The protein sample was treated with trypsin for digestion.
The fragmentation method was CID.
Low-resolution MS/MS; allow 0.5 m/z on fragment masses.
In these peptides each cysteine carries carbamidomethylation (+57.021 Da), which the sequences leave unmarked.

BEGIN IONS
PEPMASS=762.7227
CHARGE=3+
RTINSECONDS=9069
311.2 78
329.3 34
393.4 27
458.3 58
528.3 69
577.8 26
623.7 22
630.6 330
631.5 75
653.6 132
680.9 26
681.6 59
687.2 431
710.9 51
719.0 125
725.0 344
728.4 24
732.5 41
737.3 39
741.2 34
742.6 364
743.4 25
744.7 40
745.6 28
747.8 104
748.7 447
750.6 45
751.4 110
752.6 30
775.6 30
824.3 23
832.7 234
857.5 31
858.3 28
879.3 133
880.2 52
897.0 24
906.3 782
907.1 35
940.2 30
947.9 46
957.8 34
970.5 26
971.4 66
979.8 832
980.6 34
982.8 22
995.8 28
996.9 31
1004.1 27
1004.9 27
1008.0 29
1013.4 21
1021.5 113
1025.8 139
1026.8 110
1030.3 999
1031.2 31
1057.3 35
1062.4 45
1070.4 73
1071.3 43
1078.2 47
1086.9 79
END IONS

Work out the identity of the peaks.
311.2 = b3-18, 329.3 = b3, 393.4 = y3, 458.3 = b4-18, 577.8 = y9^2+, 653.6 = y15^3+, 687.2 = y16^3+, 710.9 = y11^2+, 719.0 = y17-18^3+, 725.0 = y17^3+, 737.3 = b6, 775.6 = y12^2+, 832.7 = y13^2+, 906.3 = y14^2+, 979.8 = y15^2+, 1030.3 = y16^2+

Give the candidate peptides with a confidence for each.
[Carbamyl]-ALTFFNEHELTYLRDFVK
Match probability: 85%
Lower-ranked matches: none of these 15%

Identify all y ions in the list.
y3, y9, y11, y12, y13, y14, y15, y16 and y17.

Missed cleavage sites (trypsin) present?
Cleavage did not occur after R14; the total is 1.

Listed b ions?
b3 and b6.